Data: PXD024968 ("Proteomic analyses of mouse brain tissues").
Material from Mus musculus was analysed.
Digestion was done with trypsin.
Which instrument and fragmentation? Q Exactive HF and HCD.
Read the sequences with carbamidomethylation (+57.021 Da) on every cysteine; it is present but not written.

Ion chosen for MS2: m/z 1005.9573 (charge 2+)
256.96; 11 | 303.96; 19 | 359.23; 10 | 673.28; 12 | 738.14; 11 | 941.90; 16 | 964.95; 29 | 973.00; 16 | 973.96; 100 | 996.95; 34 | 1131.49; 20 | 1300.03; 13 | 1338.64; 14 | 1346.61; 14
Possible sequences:
  EREEEPVFDVDSEM(ox)RK (60%)
  anything else (40%)
Neutral mass: 2009.900 Da
Peak assignments: 1338.64 -> y11; 673.28 -> b5; 1131.49 -> b9; 973.96 -> precursor-CH4SO^2; 996.95 -> precursor-H2O^2